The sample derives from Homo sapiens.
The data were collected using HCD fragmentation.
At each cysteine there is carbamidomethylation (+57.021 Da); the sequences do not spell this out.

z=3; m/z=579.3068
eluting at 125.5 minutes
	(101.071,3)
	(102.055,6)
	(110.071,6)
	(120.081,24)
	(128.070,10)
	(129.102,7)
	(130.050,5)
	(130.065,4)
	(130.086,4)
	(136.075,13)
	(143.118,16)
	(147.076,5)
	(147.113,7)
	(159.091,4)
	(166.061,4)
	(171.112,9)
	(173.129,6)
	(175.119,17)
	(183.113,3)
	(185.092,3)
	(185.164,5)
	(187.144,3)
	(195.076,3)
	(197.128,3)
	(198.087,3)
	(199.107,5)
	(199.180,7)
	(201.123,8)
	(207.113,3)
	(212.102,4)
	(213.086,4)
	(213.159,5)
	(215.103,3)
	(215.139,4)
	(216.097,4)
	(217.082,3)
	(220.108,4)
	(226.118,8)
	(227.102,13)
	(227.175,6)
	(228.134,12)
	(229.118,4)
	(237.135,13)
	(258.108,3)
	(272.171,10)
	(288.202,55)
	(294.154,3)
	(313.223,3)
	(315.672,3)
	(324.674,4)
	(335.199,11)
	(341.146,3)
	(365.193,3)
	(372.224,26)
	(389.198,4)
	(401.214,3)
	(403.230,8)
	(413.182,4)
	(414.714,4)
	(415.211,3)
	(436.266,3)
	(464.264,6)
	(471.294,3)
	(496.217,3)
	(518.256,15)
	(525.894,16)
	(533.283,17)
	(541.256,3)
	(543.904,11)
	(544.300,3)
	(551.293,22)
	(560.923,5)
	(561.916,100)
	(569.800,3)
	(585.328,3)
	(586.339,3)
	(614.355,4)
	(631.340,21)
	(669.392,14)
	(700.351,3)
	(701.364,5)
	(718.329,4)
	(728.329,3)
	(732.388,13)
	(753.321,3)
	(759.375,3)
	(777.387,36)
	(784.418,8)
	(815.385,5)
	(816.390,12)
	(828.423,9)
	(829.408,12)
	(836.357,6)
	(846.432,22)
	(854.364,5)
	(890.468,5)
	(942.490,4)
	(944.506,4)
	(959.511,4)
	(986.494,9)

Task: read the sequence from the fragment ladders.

The 3+ precursor at m/z 579.3068 corresponds to a neutral mass of 1734.899 Da.

y series (read from the C-terminus; start 19.018, water plus a proton):
y1 175.119: +156.101 = R
y2 288.202: +113.083 = L/I
y3 403.230: +115.028 = D
y4 518.256: +115.026 = D
y5 631.340: +113.084 = L/I
y6 732.388: +101.048 = T
y7 846.432: +114.044 = N
y8 959.511: +113.079 = L/I
Step from the final y ion to the whole peptide (MH+): 776.39 = a stretch that the mass alone does not identify

Reading the b ions from the N-terminus, with a proton (1.007) as the start:
b2 237.135: +236.128 = a gap, perhaps H + V
b3 294.154: +57.019 = G
b5 464.264: +170.110 = a gap, perhaps A + V, or G + L/I
b6 551.293: +87.029 = S
b8 777.387: +226.094 = a gap, perhaps E + P
b9 890.468: +113.081 = L/I

Combined: (236.128 Da)G(170.110 Da)S(226.094 Da)LNTLDDLR. These steps give only the mass of each gap. Each L may be isoleucine.

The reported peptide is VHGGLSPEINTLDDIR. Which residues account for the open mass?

236.128 Da is VH, whose residues add up to 236.127.
170.110 Da is GL, whose residues add up to 170.106.
226.094 Da is PE, whose residues add up to 226.095.
Calculated mass 1734.890 Da; observed 1734.899 Da.

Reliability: fairly high, 90%
Ion assignments: 102.055 [immonium E]; 110.071 [immonium H]; 175.119 [y1]; 228.134 [internal-GGL]; 237.135 [b2]; 288.202 [y2]; 294.154 [b3]; 315.672 [b7-H2O^2+]; 324.674 [b7^2+]; 365.193 [internal-HGGL]; 389.198 [b8^2+]; 403.230 [y3]; 414.714 [y7-H2O^2+]; 436.266 [a5]; 464.264 [b5]; 518.256 [y4]; 533.283 [b6-H2O]; 551.293 [b6]; 631.340 [y5]; 732.388 [y6]; 759.375 [b8-H2O]; 777.387 [b8]; 828.423 [y7-H2O]; 829.408 [y7-NH3]; 846.432 [y7]; 890.468 [b9]; 942.490 [y8-NH3]; 959.511 [y8]; 986.494 [b10-H2O]
Likely co-fragmented peptide: NPEPWETVDPTVPQK (3+, m/z 579.62): 147.113 [y1]; 212.102 [b2]; 341.146 [b3]; 372.224 [y3]; 471.294 [y4]; 669.392 [y6]; 753.321 [b6]; 784.418 [y7]; 854.364 [b7]